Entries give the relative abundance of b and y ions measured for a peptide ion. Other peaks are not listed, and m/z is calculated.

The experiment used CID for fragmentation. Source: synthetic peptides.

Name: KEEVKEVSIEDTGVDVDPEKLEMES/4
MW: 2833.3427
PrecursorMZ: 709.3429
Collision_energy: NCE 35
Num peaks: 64
235.092 3 y2
258.145 1 b2
310.503 1 b8(3+)
348.197 4 b9(3+)
366.133 4 y3
372.200 1 b6(2+)
391.212 1 b10(3+)
421.735 3 b7(2+)
429.554 8 b11(3+)
463.237 1 b12(3+)
465.251 2 b8(2+)
481.729 14 y8(2+)
482.244 7 b13(3+)
486.256 4 b4
495.176 2 y4
515.267 2 b14(3+)
521.793 2 b9(2+)
539.242 5 y9(2+)
553.609 3 b15(3+)
586.314 16 b10(2+)
588.776 3 y10(2+)
608.260 3 y5
614.351 3 b5
624.974 20 b17(3+)
643.827 8 b11(2+)
646.290 3 y11(2+)
657.325 17 b18(3+)
694.351 7 b12(2+)
695.824 12 y12(2+)
700.339 14 b19(3+)
722.862 8 b13(2+)
724.335 2 y13(2+)
736.355 2 y6
743.037 3 b20(3+)
743.393 6 b6
772.396 28 b14(2+)
774.859 4 y14(2+)
780.732 23 b21(3+)
783.705 2 y21(3+)
816.728 2 y22(3+)
823.746 100 b22(3+)
829.910 60 b15(2+)
832.372 2 y15(2+)
842.462 5 b7
859.742 3 y23(3+)
865.397 4 y7
867.426 87 b23(3+)
879.444 21 b16(2+)
896.893 9 y16(2+)
902.757 5 y24(3+)
910.441 23 b24(3+)
929.494 4 b8
936.957 63 b17(2+)
953.435 5 y17(2+)
962.450 17 y8
985.484 4 b18(2+)
996.951 1 y18(2+)
1042.578 1 b9
1050.005 3 b19(2+)
1077.477 4 y9
1114.052 4 b20(2+)
1170.594 2 b21(2+)
1171.620 3 b10
1235.116 6 b22(2+)

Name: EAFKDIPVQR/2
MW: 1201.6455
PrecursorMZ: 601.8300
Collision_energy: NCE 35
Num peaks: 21
175.119 5 y1
201.087 5 b2
303.178 6 y2
348.155 5 b3
364.208 2 y6(2+)
401.211 1 b7(2+)
402.246 2 y3
428.256 22 y7(2+)
476.250 5 b4
499.299 100 y4
501.790 41 y8(2+)
514.774 1 b9(2+)
537.309 22 y9(2+)
591.277 16 b5
612.383 54 y5
704.361 20 b6
727.410 81 y6
855.505 13 y7
900.483 2 b8
1002.573 3 y8
1028.541 6 b9

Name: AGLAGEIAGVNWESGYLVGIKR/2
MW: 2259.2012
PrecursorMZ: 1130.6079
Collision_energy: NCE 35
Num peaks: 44
370.208 2 b5
416.298 3 y3
473.319 15 y4
499.251 5 b6
572.388 5 y5
612.335 7 b7
654.359 2 y11(2+)
683.372 7 b8
685.472 18 y6
711.380 4 y12(2+)
740.394 5 b9
760.915 2 y13(2+)
789.425 4 y14(2+)
824.944 11 y15(2+)
839.462 13 b10
848.535 7 y7
881.486 16 y16(2+)
905.557 18 y8
946.007 6 y17(2+)
953.505 8 b11
974.518 16 y18(2+)
992.589 50 y9
1010.037 12 y19(2+)
1043.552 7 b21(2+)
1066.579 35 y20(2+)
1095.089 20 y21(2+)
1121.631 92 y10
1139.584 4 b12
1268.627 6 b13
1307.711 30 y11
1355.659 5 b14
1412.680 4 b15
1421.754 100 y12
1520.822 19 y13
1575.744 5 b16
1577.844 87 y14
1648.881 67 y15
1688.828 6 b17
1761.965 14 y16
1787.896 17 b18
1844.918 1 b19
1891.007 3 y17
1948.029 4 y18
1958.002 6 b20

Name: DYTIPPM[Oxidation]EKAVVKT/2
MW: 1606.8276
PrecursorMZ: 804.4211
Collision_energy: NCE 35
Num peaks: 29
248.160 2 y2
279.098 4 b2
347.229 2 y3
380.145 15 b3
387.740 1 y7(2+)
446.297 1 y4
493.229 3 b4
509.784 1 y9(2+)
517.334 3 y5
558.310 58 y10(2+)
581.776 1 b10(2+)
590.282 2 b5
614.852 5 y11(2+)
631.310 4 b11(2+)
645.429 9 y6
665.376 5 y12(2+)
680.844 5 b12(2+)
687.335 6 b6
744.892 22 b13(2+)
746.908 85 y13(2+)
774.472 6 y7
921.507 2 y8
963.413 18 b8
1018.560 6 y9
1115.613 100 y10
1162.545 2 b10
1228.697 1 y11
1261.613 8 b11
1360.682 13 b12

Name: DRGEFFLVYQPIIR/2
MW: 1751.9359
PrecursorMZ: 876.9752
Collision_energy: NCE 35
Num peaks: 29
288.203 3 y2
401.287 2 y3
433.214 1 b7(2+)
458.199 3 b4
482.748 2 b8(2+)
498.340 4 y4
501.311 2 y8(2+)
574.845 1 y9(2+)
605.268 2 b5
626.398 4 y5
628.309 3 b10(2+)
648.379 5 y10(2+)
712.900 2 y11(2+)
733.377 2 b12(2+)
741.411 3 y12(2+)
752.336 4 b6
789.462 13 y6
819.462 100 y13(2+)
865.420 4 b7
888.530 5 y7
964.489 8 b8
1001.614 5 y8
1127.552 4 b9
1148.683 5 y9
1255.611 9 b10
1295.751 8 y10
1352.663 2 b11
1465.747 3 b12
1481.815 5 y12

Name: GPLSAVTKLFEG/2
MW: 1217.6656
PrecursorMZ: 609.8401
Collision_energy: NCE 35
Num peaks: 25
205.082 9 y2
268.166 11 b3
352.150 19 y3
355.198 22 b4
377.727 2 b8(2+)
397.226 2 y7(2+)
426.235 27 b5
434.269 2 b9(2+)
465.234 10 y4
476.261 3 y9(2+)
507.803 34 b10(2+)
525.303 36 b6
532.803 5 y10(2+)
572.324 57 b11(2+)
581.329 22 y11(2+)
593.329 38 y5
626.351 22 b7
694.377 82 y6
754.446 19 b8
793.445 93 y7
864.483 38 y8
867.530 55 b9
951.515 51 y9
1014.598 100 b10
1064.599 7 y10

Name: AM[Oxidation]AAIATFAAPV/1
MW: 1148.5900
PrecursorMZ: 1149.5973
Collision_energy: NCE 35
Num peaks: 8
545.275 2 b6
605.329 1 y6
646.323 2 b7
789.451 1 y8
793.391 9 b8
864.428 17 b9
935.466 100 b10
1032.518 9 b11

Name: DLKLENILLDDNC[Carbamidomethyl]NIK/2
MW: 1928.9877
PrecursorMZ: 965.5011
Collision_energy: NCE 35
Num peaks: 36
357.213 4 b3
374.240 2 y3
470.297 13 b4
534.270 4 y4
552.771 2 y9(2+)
584.335 2 b10(2+)
599.340 18 b5
609.313 3 y10(2+)
648.313 28 y5
666.335 2 y11(2+)
698.870 2 b12(2+)
713.383 8 b6
730.856 2 y12(2+)
763.340 41 y6
778.885 5 b13(2+)
787.398 3 y13(2+)
826.467 30 b7
835.906 6 b14(2+)
851.446 34 y14(2+)
878.367 70 y7
892.448 10 b15(2+)
907.988 76 y15(2+)
939.551 30 b8
991.451 70 y8
1052.635 33 b9
1104.535 100 y9
1167.662 30 b10
1217.620 19 y10
1282.689 23 b11
1331.662 41 y11
1396.732 5 b12
1460.705 29 y12
1556.762 5 b13
1573.789 29 y13
1670.805 3 b14
1783.890 5 b15

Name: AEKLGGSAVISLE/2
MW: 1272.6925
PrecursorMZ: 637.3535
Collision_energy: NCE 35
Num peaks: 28
201.087 8 b2
261.145 18 y2
329.182 5 b3
348.177 23 y3
357.693 2 b8(2+)
407.227 3 b9(2+)
442.266 14 b4
461.261 34 y4
463.769 6 b10(2+)
499.287 14 b5
507.285 13 b11(2+)
537.314 6 y11(2+)
556.309 9 b6
560.329 14 y5
563.827 29 b12(2+)
601.835 3 y12(2+)
631.366 3 y6
643.341 4 b7
714.378 14 b8
718.398 6 y7
775.420 10 y8
813.446 56 b9
832.441 22 y9
926.531 100 b10
945.525 16 y10
1013.563 34 b11
1073.620 10 y11
1126.647 13 b12

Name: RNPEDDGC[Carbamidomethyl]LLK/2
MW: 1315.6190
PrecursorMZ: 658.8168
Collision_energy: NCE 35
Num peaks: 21
260.197 9 y2
271.151 6 b2
373.281 8 y3
392.665 5 b7(2+)
472.680 12 b8(2+)
497.247 13 b4
529.222 11 b9(2+)
533.312 14 y4
580.766 2 y10(2+)
585.764 6 b10(2+)
590.333 96 y5
612.274 89 b5
705.360 78 y6
727.301 100 b6
784.322 6 b7
820.387 10 y7
944.353 37 b8
1046.482 16 y9
1057.437 63 b9
1160.525 11 y10
1170.521 62 b10

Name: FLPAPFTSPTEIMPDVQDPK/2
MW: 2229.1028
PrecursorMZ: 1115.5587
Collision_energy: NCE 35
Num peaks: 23
429.250 2 b4
487.251 1 y4
586.320 3 y5
774.419 2 b7
798.399 15 y7
861.451 4 b8
901.438 33 y16(2+)
929.440 9 y8
936.956 1 y17(2+)
985.482 100 y18(2+)
1042.024 2 y19(2+)
1042.524 6 y9
1171.566 1 y10
1188.594 1 b11
1301.678 4 b12
1369.667 14 y12
1432.718 6 b13
1456.699 6 y13
1557.746 4 y14
1644.798 2 b15
1801.868 8 y16
1872.905 1 y17
1986.952 4 b18

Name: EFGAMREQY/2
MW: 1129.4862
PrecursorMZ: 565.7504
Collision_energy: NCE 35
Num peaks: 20
182.081 51 y1
277.118 14 b2
310.140 14 y2
334.140 3 b3
363.666 1 y5(2+)
399.184 4 y6(2+)
405.177 8 b4
411.184 17 b7(2+)
427.695 23 y7(2+)
439.182 10 y3
475.213 62 b8(2+)
501.229 8 y8(2+)
536.217 11 b5
595.283 83 y4
692.318 11 b6
726.324 100 y5
797.361 11 y6
821.361 11 b7
854.383 59 y7
949.420 27 b8

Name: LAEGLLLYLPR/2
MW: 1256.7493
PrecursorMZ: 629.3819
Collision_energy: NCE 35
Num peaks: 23
185.128 2 b2
272.172 48 y2
314.171 9 b3
331.205 2 y5(2+)
371.193 6 b4
385.256 65 y3
387.747 1 y6(2+)
444.289 2 y7(2+)
484.277 28 b5
537.321 12 y9(2+)
548.319 100 y4
572.840 12 y10(2+)
597.361 55 b6
661.403 71 y5
710.445 50 b7
774.487 68 y6
873.508 55 b8
887.571 7 y7
944.593 18 y8
986.592 55 b9
1073.635 10 y9
1083.645 3 b10
1144.672 3 y10